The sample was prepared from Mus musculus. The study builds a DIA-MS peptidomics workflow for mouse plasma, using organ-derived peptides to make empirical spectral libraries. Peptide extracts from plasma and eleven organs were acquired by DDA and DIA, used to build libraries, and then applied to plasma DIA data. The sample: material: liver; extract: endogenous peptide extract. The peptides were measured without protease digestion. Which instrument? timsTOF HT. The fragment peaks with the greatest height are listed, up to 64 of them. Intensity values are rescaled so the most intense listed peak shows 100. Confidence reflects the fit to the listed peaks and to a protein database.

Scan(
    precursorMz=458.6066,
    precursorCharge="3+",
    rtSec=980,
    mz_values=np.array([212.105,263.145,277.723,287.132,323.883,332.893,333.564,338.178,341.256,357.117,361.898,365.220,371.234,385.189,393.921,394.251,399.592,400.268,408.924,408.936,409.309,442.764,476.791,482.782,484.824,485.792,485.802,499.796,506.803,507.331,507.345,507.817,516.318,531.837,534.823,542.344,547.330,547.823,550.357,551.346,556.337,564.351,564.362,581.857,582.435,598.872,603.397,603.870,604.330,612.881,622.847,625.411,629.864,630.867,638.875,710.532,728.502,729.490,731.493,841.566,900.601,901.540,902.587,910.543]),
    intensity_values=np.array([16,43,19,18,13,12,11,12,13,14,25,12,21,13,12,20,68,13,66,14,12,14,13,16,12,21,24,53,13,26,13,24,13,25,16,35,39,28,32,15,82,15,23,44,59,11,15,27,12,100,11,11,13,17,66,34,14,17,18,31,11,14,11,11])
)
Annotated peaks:
* 212.11 = b2
* 263.15 = y2
* 341.26 = internal KVL
* 499.80 = b9^2
* 547.33 = b10-H2O^2
* 547.82 = b10-NH3^2
* 556.34 = b10^2
* 581.86 = y10^2
* 603.40 = y5
* 603.87 = b11-H2O^2
* 612.88 = b11^2
* 629.86 = y11-H2O^2
* 638.88 = y11^2
* 731.49 = y6
Best hit: PNTAMKKKVLLM
ID confidence: confident, 99%
Modified residues: none
Formula: C61H112N16O15S2
Explained intensity: 36%
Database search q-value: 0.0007
From protein: Ras-related GTP-binding protein A (Rraga, Q80X95)
Observed mass: 1372.798 Da
Residues whose order the peaks leave open: T3-K6, K8-V9